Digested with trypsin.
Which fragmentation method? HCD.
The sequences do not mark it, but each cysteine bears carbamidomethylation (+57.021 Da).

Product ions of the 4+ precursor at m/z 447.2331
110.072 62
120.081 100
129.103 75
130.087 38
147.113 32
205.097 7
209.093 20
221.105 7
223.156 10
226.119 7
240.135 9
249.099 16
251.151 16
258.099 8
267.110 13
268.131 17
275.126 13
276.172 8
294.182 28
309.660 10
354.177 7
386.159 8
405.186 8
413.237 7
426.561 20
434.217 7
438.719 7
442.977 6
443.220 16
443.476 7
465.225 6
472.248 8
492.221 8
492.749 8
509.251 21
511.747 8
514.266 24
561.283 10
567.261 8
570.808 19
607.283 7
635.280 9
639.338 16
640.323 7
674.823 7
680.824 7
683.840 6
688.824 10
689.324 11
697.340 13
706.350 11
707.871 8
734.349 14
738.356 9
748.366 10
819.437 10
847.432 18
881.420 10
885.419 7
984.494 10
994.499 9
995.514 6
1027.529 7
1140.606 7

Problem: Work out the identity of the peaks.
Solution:
147.113: y1 +K
294.182: y2 +F
413.237: y6 2+
1027.529: y8 +SD
514.266: y8 2+
1140.606: y9 +L
570.808: y9 2+
639.338: y10 2+ +H
426.561: y10 3+
707.871: y11 2+ +H
472.248: y11 3+
509.251: b4
697.340: b11 2+
465.225: b11 3+
129.103: y1-H2O
130.087: y1-NH3
276.172: y2-H2O
226.119: b2-NH3
354.177: b3-H2O
492.221: b4-NH3
688.824: b11-NH3 2+
738.356: b12-NH3 2+
442.977: prec-NH3 4+
223.156: HL-CO internal
249.099: EH-H2O internal
251.151: HL internal
267.110: EH internal
275.126: HH internal
110.072: Imm-H
120.081: Imm-F
689.324: b11-NH3 2+ iso1

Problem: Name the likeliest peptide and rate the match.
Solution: NKEHHLSDREFVFK
Probability correct: 99%
Runners-up: -